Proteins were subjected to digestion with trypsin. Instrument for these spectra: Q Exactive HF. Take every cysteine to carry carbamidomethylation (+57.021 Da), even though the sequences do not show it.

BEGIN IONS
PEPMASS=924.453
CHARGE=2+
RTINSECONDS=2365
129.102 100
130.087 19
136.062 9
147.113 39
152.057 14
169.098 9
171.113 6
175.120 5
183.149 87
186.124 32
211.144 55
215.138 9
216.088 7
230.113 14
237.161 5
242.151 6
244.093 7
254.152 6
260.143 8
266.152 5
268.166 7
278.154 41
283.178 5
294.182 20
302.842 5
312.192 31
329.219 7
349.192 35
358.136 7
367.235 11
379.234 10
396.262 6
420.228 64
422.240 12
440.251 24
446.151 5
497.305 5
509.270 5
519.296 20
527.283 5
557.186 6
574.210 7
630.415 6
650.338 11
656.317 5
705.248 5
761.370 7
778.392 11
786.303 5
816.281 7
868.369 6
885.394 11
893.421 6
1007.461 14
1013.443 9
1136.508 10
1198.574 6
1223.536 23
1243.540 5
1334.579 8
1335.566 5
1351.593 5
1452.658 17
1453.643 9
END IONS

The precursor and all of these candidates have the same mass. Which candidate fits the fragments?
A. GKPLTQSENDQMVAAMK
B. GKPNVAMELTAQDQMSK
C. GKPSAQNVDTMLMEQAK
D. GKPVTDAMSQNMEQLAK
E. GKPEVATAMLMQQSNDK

Answer: A

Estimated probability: 99%
Fragment matches:
129.10 → y1-18
130.09 → y1-17
147.11 → y1
169.10 → b2-17
171.11 → internal VA
183.15 → internal PL-28
186.12 → b2
211.14 → internal PL
215.14 → internal LT
230.11 → internal TQ
242.15 → internal VAA
244.09 → internal EN
260.14 → y2-18
266.15 → b3-17
278.15 → y2
283.18 → b3
294.18 → internal PLT-18
312.19 → internal PLT
349.19 → y3
358.14 → internal NDQ
379.23 → b4-17
396.26 → b4
420.23 → y4
440.25 → internal PLTQ
446.15 → internal SEND
497.31 → b5
519.30 → y5
527.28 → internal PLTQS
650.34 → y6
761.37 → y7-17
778.39 → y7
893.42 → y8
1007.46 → y9
1136.51 → y10
1198.57 → b11
1223.54 → y11
1334.58 → y12-17
1351.59 → y12
1452.66 → y13